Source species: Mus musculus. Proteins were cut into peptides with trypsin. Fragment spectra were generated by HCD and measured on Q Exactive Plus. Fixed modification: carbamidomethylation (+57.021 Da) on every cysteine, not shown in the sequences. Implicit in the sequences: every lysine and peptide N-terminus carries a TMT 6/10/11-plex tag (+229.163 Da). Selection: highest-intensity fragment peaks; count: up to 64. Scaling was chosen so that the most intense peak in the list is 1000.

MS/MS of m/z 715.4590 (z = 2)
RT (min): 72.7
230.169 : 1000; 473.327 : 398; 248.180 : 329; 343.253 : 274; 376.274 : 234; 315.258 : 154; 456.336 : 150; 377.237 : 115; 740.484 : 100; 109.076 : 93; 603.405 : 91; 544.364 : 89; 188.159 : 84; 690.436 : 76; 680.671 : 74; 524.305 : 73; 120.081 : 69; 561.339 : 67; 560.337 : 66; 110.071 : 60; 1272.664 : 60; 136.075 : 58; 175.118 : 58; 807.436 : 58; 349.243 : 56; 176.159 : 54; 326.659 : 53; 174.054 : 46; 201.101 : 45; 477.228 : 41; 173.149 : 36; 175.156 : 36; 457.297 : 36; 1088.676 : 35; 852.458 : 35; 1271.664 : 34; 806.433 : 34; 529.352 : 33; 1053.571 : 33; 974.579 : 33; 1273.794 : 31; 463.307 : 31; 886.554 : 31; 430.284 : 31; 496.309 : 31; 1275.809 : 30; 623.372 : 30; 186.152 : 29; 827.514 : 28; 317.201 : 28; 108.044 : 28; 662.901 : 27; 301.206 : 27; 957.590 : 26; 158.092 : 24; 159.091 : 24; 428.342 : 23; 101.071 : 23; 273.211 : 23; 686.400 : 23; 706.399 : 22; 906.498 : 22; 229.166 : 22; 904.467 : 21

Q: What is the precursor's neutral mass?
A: Evaluating 2 × (m/z − 1.00728) gives 1428.903 Da.

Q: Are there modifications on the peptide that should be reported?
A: No reportable modification.

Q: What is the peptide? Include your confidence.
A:
#1 IIFSPVAPK (firm, 99%)

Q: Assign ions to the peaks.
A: y1 (376.27) | y2 (473.33) | y3 (544.36) | y5 (740.48) | y6 (827.51) | y7 (974.58) | b1 (343.25) | b2 (456.34) | b3 (603.41) | b4 (690.44) | b6 (886.55) | b7 (957.59) | a1 (315.26) | a2 (428.34) | imm F (120.08) | tag ion (230.17)

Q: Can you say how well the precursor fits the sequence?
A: The calculated m/z is 715.4628, so the error is -5.3 ppm.

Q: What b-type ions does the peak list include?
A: b1, b2, b3, b4, b6 and b7.